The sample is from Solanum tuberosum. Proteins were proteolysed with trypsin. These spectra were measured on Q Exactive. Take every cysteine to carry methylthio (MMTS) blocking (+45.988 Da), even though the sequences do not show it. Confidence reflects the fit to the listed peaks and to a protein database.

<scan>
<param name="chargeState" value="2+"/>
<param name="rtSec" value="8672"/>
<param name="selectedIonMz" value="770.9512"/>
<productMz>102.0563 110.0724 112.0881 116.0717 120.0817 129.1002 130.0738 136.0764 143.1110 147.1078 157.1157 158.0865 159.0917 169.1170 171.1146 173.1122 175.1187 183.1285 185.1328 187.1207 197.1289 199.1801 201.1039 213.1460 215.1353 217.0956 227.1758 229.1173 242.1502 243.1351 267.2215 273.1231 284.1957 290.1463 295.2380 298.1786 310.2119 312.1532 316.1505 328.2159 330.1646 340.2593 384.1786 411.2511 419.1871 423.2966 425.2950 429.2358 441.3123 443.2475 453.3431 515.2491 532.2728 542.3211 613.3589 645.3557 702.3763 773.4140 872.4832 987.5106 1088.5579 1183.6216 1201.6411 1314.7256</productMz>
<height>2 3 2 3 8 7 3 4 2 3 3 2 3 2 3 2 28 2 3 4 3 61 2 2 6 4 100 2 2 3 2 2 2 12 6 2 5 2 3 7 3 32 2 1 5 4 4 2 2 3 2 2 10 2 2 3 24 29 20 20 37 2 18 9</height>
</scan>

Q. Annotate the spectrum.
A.
- 102.0563: imm. E
- 112.0881: imm. R-NH3
- 171.1146: int VA
- 175.1187: y1+
- 199.1801: a2+
- 227.1758: b2+
- 242.1502: int AGI
- 243.1351: int LE
- 284.1957: int GIL
- 290.1463: y2+
- 312.1532: int LTD-H2O
- 316.1505: int TDV
- 330.1646: int LTD
- 340.2593: b3+
- 419.1871: y3+
- 429.2358: int LTDV
- 443.2475: int LLTD
- 453.3431: b4+
- 515.2491: y4-NH3+
- 532.2728: y4+
- 645.3557: y5+
- 702.3763: y6+
- 773.4140: y7+
- 872.4832: y8+
- 987.5106: y9+
- 1088.5579: y10+
- 1183.6216: y11-H2O+
- 1201.6411: y11+
- 1314.7256: y12+

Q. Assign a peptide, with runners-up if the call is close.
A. LLLLTDVAGILEDR - firm, 99%

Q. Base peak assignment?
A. You are looking at b2+ at m/z 227.1758, which corresponds to the first 2 residues (LL), charge 1+.